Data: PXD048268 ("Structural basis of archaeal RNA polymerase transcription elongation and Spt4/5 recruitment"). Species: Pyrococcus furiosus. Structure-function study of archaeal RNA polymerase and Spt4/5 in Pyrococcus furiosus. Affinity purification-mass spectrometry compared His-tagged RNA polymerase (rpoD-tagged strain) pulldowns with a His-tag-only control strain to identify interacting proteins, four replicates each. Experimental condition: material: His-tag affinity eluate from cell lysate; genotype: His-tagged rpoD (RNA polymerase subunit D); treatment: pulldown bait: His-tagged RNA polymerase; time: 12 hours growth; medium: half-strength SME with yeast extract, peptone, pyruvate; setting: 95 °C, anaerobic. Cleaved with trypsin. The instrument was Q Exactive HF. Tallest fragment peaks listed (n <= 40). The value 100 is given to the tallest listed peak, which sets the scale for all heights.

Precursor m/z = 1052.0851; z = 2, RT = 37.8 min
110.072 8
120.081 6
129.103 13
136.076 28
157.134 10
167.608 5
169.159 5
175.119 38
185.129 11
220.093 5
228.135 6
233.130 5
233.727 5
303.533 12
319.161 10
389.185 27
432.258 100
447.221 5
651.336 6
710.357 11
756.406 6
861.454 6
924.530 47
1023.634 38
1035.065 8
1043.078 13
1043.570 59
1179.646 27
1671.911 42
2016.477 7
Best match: RLINALQDLKVEYDGTVR
Chance of being right: 60%
Next best: none of these [40%]
Fragment assignments: 175.119 y_1 | 432.258 y_4 | 710.357 y_6 | 1179.646 y_10 | 924.530 b_8 | 1671.911 b_14 | 1043.078 precursor-H2O++ | 1043.570 precursor-NH3++ | 157.134 int(AL-CO) | 185.129 int(AL) | 228.135 int(IN) | 136.076 imm. Y